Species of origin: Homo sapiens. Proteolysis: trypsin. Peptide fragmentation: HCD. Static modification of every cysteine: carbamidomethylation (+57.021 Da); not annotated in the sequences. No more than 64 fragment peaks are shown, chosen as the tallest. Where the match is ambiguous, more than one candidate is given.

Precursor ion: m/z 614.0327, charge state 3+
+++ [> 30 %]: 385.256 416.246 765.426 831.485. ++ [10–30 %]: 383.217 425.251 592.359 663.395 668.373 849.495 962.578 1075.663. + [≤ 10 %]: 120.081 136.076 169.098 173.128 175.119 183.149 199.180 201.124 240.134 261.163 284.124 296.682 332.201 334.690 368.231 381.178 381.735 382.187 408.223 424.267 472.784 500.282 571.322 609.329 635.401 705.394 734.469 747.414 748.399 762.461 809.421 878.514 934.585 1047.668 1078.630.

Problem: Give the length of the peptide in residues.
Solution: 18 amino acid residues.

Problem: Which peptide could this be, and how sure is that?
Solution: RPAVPAAVSLLPPADPLR (prob. 99%)

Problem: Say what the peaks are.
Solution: 175.119 [y1]; 385.256 [y3]; 500.282 [y4]; 571.322 [y5]; 668.373 [y6]; 334.690 [y6^2]; 765.426 [y7]; 383.217 [y7^2]; 878.514 [y8]; 1078.630 [y10]; 424.267 [b4]; 261.163 [b5^2]; 592.359 [b6]; 296.682 [b6^2]; 663.395 [b7]; 332.201 [b7^2]; 762.461 [b8]; 381.735 [b8^2]; 849.495 [b9]; 425.251 [b9^2]; 962.578 [b10]; 1075.663 [b11]; 368.231 [y3-17]; 747.414 [y7-18]; 748.399 [y7-17]; 831.485 [b9-18]; 416.246 [b9-18^2]; 472.784 [b10-18^2]; 635.401 [a7]; 734.469 [a8]; 934.585 [a10]; 1047.668 [a11]; 169.098 [internal PA]; 173.128 [internal SL-28]; 201.124 [internal SL]; 240.134 [internal PAA]; 284.124 [internal PAD]; 381.178 [internal PPAD]

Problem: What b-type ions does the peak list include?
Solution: b4, b5, b6, b7, b8, b9, b10 and b11.